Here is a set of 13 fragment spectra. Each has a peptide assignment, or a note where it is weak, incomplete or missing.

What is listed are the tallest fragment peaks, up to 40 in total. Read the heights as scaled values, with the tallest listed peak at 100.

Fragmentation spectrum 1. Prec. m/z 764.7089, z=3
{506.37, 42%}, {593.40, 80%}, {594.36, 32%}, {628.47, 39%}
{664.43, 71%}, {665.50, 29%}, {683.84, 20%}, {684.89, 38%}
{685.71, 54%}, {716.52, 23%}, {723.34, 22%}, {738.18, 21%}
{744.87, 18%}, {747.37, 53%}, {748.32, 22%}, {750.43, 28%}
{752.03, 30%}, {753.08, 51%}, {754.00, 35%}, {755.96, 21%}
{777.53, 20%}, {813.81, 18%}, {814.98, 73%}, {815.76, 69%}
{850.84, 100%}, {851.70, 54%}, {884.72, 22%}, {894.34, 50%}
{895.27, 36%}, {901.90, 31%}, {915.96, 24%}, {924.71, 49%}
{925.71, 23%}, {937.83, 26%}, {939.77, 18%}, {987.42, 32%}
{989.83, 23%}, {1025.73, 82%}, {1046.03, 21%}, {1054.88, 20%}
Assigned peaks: y4 at 506.37 | y5 at 593.40 | y6 at 664.43 | y7 at 777.53 | y14^2+ at 747.37 | y19^2+ at 1054.88 | b12^2+ at 628.47 | b13^2+ at 684.89 | b15^2+ at 814.98 | b16^2+ at 850.84 | b17^2+ at 894.34 | y14-H2O^2+ at 738.18 | y8 or y17^2+ at 924.71 | y5 13C at 594.36 | y6 13C at 665.50
Proposed sequence: ALMEPEEIAEAALFLASDESR
Certainty: 90%

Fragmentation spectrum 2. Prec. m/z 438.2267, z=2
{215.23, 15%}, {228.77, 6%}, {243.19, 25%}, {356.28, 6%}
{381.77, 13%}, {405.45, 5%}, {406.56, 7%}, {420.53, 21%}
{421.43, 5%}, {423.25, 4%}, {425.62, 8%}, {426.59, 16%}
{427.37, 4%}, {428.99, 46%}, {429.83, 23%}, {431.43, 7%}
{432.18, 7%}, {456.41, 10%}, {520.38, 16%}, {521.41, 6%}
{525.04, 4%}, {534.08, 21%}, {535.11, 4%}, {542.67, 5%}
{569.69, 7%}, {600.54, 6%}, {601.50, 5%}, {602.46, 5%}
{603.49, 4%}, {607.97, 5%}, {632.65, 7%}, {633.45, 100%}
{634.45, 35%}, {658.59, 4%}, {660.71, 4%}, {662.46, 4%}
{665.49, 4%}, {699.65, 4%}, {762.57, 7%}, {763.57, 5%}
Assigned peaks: y3 at 405.45 | y4 at 520.38 | y5 at 633.45 | y6 at 762.57 | y6^2+ at 381.77 | b2 at 243.19 | b3 at 356.28 | b5 at 600.54 | a2 at 215.23 | p-H2O^2+ at 428.99 | y4 13C at 521.41 | y5 13C at 634.45
Proposed sequence: LELDETR
Certainty: 98%

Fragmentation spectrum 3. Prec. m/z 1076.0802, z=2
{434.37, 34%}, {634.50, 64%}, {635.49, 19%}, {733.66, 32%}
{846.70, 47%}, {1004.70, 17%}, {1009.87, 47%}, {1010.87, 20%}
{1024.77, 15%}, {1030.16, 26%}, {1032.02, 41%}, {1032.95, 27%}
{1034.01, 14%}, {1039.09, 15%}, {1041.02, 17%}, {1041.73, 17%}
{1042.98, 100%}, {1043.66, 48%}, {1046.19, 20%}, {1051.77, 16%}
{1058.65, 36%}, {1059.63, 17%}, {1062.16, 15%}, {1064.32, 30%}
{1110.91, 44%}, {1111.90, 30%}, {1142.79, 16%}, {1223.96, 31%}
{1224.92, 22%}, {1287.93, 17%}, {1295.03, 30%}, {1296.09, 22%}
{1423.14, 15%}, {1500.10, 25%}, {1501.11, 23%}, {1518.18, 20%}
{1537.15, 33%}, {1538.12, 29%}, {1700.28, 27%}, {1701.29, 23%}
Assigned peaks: y3 at 434.37 | y5 at 634.50 | y6 at 733.66 | y7 at 846.70 | y8 at 1009.87 | y9 at 1110.91 | y10 at 1223.96 | y11 at 1295.03 | y12 at 1423.14 | y13 at 1537.15 | b10 at 1041.73 | b11 at 1142.79 | b14 at 1518.18 | b10-NH3 at 1024.77 | b12-H2O at 1287.93 | b14-H2O at 1500.10 | b16-H2O at 1700.28 | y5 13C at 635.49 | y8 13C at 1010.87 | y9 13C at 1111.90 | y10 13C at 1224.92 | y11 13C at 1296.09 | y13 13C at 1538.12 | b16-H2O 13C at 1701.29
Proposed sequence: VTEATINQALTYLVTVQMR
Certainty: 99%

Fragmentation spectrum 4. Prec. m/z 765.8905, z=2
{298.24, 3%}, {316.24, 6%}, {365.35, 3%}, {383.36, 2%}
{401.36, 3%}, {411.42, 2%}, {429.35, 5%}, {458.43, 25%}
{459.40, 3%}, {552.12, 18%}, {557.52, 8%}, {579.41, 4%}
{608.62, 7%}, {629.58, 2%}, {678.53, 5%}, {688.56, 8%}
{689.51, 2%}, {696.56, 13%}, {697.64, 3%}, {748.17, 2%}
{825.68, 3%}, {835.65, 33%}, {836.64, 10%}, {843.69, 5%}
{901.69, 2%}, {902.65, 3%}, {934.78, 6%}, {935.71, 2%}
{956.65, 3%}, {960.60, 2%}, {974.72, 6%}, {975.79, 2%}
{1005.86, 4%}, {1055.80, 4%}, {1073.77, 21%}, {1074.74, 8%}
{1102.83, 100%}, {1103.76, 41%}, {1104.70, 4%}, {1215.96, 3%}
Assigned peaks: y3 at 458.43 | y4 at 557.52 | y5 at 688.56 | y6 at 835.65 | y7 at 934.78 | y8 at 1005.86 | y9 at 1102.83 | y9^2+ at 552.12 | y10 at 1215.96 | y10^2+ at 608.62 | b3 at 316.24 | b4 at 429.35 | b7 at 696.56 | b8 at 843.69 | b9 at 974.72 | b10 at 1073.77 | b3-H2O at 298.24 | b4-H2O at 411.42 | b6-H2O at 579.41 | b7-H2O at 678.53 | b8-H2O at 825.68 | b9-H2O at 956.65 | b10-H2O at 1055.80 | a4 at 401.36 | y3 13C at 459.40 | y5 13C at 689.51 | b7 13C at 697.64 | y6 13C at 836.64 | y7 13C at 935.71 | b9 13C at 975.79 | b10 13C at 1074.74 | y9 13C at 1103.76
Proposed sequence: EGEIPAVFMVPWR
Certainty: 99%

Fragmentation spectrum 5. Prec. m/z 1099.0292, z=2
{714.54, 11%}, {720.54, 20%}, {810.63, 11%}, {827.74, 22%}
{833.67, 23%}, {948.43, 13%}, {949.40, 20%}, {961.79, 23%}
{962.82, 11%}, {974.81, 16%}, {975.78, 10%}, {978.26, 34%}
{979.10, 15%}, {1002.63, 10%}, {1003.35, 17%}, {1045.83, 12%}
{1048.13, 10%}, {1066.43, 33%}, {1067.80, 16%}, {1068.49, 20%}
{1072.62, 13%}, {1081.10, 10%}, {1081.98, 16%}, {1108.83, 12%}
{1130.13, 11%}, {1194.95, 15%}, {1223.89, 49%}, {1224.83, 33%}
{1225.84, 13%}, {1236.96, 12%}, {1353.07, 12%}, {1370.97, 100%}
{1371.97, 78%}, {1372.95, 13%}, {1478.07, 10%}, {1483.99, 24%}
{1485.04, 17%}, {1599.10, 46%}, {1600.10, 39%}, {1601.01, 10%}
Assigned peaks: y6 at 720.54 | y7 at 833.67 | y8 at 961.79 | y9 at 1108.83 | y10 at 1223.89 | y11 at 1370.97 | y12 at 1483.99 | y13 at 1599.10 | y16^2+ at 978.26 | b6 at 714.54 | b7 at 827.74 | b8 at 974.81 | b10 at 1236.96 | b12 at 1478.07 | b7-NH3 at 810.63 | y8 13C at 962.82 | b8 13C at 975.78 | y10 13C at 1224.83 | y11 13C at 1371.97 | y12 13C at 1485.04 | y13 13C at 1600.10
Proposed sequence: LEENIDIFDFQLSDEEIK
Certainty: 99%

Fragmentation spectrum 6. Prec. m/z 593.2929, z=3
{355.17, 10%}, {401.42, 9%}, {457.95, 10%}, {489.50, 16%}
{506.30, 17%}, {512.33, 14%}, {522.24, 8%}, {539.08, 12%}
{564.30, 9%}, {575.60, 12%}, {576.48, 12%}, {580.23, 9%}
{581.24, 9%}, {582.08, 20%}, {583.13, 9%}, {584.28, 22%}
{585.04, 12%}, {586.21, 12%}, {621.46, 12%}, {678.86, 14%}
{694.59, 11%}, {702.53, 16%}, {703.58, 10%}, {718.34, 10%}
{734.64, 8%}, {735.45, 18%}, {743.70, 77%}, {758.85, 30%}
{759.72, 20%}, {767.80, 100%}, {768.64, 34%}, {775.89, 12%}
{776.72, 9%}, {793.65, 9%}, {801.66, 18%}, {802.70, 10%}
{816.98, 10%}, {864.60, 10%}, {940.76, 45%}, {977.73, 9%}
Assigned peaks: y4 at 564.30 | y5 at 621.46 | y6 at 735.45 | y7 at 864.60 | y8 at 977.73 | y8^2+ at 489.50 | y9^2+ at 539.08 | y13^2+ at 767.80 | b6 at 702.53 | b7 at 801.66 | b7^2+ at 401.42 | b8^2+ at 457.95 | b14-H2O^2+ at 793.65 | b6 13C at 703.58
Proposed sequence: LMPVNFVLENGEEMR
Certainty: 99%

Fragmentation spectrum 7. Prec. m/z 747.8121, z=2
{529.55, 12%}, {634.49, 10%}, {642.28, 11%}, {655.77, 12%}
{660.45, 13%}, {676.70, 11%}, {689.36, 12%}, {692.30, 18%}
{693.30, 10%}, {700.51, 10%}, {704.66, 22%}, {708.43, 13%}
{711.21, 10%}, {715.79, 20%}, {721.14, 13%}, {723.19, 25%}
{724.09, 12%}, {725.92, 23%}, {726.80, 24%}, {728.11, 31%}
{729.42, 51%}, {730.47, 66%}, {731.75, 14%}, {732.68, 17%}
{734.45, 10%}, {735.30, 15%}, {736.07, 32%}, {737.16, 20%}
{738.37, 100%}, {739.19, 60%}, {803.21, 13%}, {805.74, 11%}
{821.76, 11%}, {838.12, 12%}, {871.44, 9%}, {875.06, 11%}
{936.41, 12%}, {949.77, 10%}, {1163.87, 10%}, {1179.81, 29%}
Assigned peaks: y4 at 529.55 | y5 at 692.30 | y9 at 1179.81 | b6 at 803.21 | p-H2O^2+ at 738.37 | y5 13C at 693.30
Proposed sequence: WEEQDDYEQPR
Certainty: 90%

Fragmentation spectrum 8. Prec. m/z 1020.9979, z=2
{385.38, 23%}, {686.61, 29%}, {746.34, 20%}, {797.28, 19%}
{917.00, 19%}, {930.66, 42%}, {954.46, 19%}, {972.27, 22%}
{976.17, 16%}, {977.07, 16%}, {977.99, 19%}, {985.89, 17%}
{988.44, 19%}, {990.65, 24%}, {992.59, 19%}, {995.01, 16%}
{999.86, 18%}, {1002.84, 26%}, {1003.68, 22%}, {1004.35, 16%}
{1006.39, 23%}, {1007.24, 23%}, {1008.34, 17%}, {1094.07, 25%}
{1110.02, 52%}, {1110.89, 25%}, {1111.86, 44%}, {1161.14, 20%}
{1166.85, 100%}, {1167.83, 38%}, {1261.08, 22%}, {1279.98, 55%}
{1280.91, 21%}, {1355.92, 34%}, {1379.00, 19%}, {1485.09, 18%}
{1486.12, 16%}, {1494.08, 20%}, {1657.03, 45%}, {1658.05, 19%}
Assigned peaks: y3 at 385.38 | y6 at 686.61 | y8 at 930.66 | y10 at 1166.85 | y11 at 1279.98 | y12 at 1379.00 | y13 at 1494.08 | y14^2+ at 797.28 | y17^2+ at 985.89 | b10 at 1111.86 | b12 at 1355.92 | b15 at 1657.03 | y10 13C at 1167.83 | y11 13C at 1280.91 | b15 13C at 1658.05
Proposed sequence: AFDDVDVIHVEDSVDPIR
Certainty: 99%

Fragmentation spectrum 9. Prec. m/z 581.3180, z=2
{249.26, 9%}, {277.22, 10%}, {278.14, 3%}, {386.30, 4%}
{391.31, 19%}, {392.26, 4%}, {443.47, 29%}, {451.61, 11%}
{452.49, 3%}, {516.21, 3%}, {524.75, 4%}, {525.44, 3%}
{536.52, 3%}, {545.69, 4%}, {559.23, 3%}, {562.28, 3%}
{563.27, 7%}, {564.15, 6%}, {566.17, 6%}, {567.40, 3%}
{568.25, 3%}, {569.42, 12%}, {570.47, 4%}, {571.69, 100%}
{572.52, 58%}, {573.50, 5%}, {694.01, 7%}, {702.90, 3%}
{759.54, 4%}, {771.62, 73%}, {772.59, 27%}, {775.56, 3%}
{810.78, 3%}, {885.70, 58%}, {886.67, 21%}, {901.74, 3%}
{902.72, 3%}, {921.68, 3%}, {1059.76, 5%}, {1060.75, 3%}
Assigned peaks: y5 at 545.69 | y7 at 771.62 | y8 at 885.70 | y8^2+ at 443.47 | b2 at 277.22 | b3 at 391.31 | b7 at 775.56 | a2 at 249.26 | b3 13C at 392.26 | y7 13C at 772.59 | y8 13C at 886.67
Proposed sequence: IYNPESAIVR
Certainty: 99%

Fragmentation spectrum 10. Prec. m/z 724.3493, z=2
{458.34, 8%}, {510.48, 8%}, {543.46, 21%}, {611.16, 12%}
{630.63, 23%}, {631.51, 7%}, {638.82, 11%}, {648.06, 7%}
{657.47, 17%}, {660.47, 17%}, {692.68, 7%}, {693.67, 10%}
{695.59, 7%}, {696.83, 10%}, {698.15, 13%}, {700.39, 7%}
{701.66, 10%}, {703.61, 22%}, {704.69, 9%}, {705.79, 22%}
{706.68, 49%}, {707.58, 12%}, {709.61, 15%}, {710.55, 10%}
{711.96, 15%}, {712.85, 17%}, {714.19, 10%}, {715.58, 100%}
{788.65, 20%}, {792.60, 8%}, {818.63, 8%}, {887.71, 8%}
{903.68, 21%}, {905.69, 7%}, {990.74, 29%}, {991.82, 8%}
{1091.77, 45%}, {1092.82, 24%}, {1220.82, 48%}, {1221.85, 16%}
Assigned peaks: y5 at 543.46 | y6 at 630.63 | y8 at 788.65 | y9 at 903.68 | y10 at 990.74 | y11 at 1091.77 | y12 at 1220.82 | y12^2+ at 611.16 | b4 at 458.34 | b6 at 660.47 | b8 at 818.63 | b9 at 905.69 | b7-NH3 at 700.39 | p-H2O^2+ at 715.58 | y6 13C at 631.51 | y10 13C at 991.82 | y11 13C at 1092.82 | y12 13C at 1221.85
Proposed sequence: NIETSDGTSPEVAK
Certainty: 99%

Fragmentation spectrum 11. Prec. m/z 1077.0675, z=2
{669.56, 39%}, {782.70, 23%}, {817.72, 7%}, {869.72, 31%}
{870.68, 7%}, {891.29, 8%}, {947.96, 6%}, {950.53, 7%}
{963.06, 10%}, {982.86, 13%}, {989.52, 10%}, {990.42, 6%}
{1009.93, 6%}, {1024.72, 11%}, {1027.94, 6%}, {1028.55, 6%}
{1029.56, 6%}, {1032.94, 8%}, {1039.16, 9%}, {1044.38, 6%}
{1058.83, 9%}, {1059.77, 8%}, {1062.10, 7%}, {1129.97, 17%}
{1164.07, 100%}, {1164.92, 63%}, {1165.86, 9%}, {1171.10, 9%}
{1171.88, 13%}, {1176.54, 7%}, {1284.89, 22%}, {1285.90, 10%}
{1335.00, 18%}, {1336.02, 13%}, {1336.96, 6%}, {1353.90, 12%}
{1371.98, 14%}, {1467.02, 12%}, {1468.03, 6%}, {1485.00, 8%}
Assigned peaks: y6 at 669.56 | y7 at 782.70 | y8 at 869.72 | y9 at 982.86 | y10 at 1129.97 | b9 at 1024.72 | b10 at 1171.88 | b11 at 1284.89 | b12 at 1371.98 | b13 at 1485.00 | b12-H2O at 1353.90 | b13-H2O at 1467.02 | y8 13C at 870.68 | b11 13C at 1285.90 | b13-H2O 13C at 1468.03
Proposed sequence: GFYGIEEEVFLSLPVQLGR
Certainty: 90%

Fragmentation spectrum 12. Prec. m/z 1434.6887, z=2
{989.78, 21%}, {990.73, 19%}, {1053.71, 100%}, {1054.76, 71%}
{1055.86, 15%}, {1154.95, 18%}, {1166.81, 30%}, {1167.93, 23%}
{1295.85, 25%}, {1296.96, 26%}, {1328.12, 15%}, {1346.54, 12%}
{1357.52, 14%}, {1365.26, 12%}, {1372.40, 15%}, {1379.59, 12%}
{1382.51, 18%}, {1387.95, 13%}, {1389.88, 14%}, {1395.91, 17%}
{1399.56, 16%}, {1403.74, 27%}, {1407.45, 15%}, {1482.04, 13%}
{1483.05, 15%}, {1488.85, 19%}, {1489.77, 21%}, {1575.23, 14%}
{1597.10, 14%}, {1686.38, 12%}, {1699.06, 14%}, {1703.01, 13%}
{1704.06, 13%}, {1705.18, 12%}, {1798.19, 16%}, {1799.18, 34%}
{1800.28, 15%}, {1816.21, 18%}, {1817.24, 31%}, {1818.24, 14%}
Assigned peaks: y9 at 1053.71 | y10 at 1166.81 | y11 at 1295.85 | y13 at 1482.04 | y14 at 1597.10 | y24^2+ at 1296.96 | b13 at 1387.95 | b16 at 1703.01 | b17 at 1816.21 | b17-H2O at 1798.19 | b17-NH3 at 1799.18 | y9 13C at 1054.76 | y10 13C at 1167.93 | y13 13C at 1483.05 | b16 13C at 1704.06 | b17-NH3 13C at 1800.28
Proposed sequence: FEEGVIGTPQLTDSVELPDTVDFM[Oxidation]GR
Certainty: 60%

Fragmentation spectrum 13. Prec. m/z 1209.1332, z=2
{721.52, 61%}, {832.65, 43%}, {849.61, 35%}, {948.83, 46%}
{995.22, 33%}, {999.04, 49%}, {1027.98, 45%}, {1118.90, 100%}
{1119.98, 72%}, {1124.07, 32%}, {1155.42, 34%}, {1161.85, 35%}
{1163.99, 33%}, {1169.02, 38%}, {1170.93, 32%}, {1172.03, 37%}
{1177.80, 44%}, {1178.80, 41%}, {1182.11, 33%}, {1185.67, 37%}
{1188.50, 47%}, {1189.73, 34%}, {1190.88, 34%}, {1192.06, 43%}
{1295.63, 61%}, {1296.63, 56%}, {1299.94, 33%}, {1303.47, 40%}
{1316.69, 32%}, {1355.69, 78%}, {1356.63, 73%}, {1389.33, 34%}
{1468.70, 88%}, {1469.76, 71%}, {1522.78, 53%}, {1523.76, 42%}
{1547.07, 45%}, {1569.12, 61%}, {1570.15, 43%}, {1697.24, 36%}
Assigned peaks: y7 at 721.52 | y8 at 849.61 | y9 at 948.83 | y11 at 1118.90 | y15 at 1547.07 | b12 at 1299.94 | b15 at 1569.12 | b16 at 1697.24 | y11 13C at 1119.98 | b15 13C at 1570.15
Proposed sequence: NVGQEITESDLLGLVQPFGSVSK
Certainty: 90%

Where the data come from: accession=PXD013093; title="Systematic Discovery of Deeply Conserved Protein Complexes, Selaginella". Derived from Selaginella moellendorffii. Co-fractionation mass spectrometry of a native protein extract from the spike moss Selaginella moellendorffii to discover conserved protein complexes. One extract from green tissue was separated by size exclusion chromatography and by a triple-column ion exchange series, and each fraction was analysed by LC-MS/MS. The peptides come from proteins digested with trypsin. Instrument of acquisition: Orbitrap Fusion Lumos. MS2 resolution: low (0.5 m/z tolerance).